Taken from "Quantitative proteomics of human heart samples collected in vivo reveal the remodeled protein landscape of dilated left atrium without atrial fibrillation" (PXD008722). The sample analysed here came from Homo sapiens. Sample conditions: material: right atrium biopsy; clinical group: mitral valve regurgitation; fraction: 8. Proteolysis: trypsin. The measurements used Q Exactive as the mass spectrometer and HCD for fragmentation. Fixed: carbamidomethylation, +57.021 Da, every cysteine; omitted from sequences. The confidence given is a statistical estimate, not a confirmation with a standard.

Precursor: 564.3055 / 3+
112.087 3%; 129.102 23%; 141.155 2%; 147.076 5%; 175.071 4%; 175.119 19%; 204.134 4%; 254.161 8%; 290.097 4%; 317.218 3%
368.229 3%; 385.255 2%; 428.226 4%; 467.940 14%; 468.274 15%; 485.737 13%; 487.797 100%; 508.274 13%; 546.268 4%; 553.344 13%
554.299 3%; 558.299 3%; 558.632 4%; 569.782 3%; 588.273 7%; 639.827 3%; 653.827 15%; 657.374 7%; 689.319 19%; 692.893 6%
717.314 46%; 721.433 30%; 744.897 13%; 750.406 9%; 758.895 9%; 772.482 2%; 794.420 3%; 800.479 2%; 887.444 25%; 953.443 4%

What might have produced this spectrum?
SSDAAREPRPAPAPIR
Match confidence: secure, 99%

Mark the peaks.
112.087 -> imm. R-NH3, 147.076 -> a2, 175.071 -> b2, 175.119 -> y1, 254.161 -> internal-PR, 290.097 -> b3, 368.229 -> y3-NH3, 385.255 -> y3, 428.226 -> internal-AARE, 467.940 -> y13(3+), 468.274 -> y13(3+) isotope, 485.737 -> b9(2+), 487.797 -> y9(2+), 553.344 -> y5, 558.299 -> parent-H2O(3+), 558.632 -> parent-NH3(3+), 569.782 -> b11(2+), 588.273 -> b6, 653.827 -> b13(2+), 657.374 -> y12-NH3(2+), 689.319 -> a7, 692.893 -> y13-NH3(2+), 717.314 -> b7, 721.433 -> y7, 750.406 -> y14-NH3(2+), 758.895 -> b15(2+), 953.443 -> b9-NH3